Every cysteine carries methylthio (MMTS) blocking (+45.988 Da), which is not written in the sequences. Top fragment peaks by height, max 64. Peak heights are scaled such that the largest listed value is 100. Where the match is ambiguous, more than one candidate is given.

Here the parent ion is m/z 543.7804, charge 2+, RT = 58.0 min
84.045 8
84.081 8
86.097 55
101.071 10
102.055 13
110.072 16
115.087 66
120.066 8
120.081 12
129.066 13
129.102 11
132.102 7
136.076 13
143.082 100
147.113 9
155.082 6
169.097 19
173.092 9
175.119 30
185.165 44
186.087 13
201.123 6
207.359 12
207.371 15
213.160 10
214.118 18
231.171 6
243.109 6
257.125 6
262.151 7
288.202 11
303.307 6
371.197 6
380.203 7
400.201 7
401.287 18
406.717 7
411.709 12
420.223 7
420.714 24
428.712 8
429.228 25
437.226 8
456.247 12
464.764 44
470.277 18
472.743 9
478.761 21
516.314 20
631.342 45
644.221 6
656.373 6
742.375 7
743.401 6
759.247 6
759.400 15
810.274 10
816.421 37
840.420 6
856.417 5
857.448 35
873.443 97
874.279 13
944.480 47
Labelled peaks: y1 175.119, y2 288.202, y3 401.287, y4 516.314, y5 631.342, y6 759.400, y6 2+ 380.203, y7 816.421, y8 873.443, y8 2+ 437.226, y9 944.480, y9 2+ 472.743, b2 143.082, b3 214.118, y6-NH3 742.375, y6-H2O 2+ 371.197, y7-NH3 2+ 400.201, y8-NH3 856.417, y8-NH3 2+ 428.712, a2 115.087, internal AG 129.066, internal GQ 186.087, internal GGQ 243.109, internal AAGG 257.125, imm Q-NH3 84.045, imm L/I 86.097, imm Q 101.071
Possible peptides:
  AAAGGQDDLLR, near certain, 99%
Backbone bonds with an ion: 9 of 10
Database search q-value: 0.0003
From protein: M-phase phosphoprotein 8 (Mphosph8, Q3TYA6)
Precursor neutral mass: 1085.546 Da

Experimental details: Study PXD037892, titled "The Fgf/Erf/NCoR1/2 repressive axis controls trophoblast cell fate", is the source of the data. The material is from Mus musculus. Conditions of this sample: strain: TSGFP trophoblast stem cell line; material: trophoblast stem cells; genotype: Tbl1x-3xFlag overexpression; treatment: PD0325901; dose: 3 µM; extract: anti-FLAG co-immunoprecipitation of nuclear extract, on-bead digest; method: Q Exactive HF. Enzyme used for proteolysis: trypsin. Fragmentation was carried out by HCD.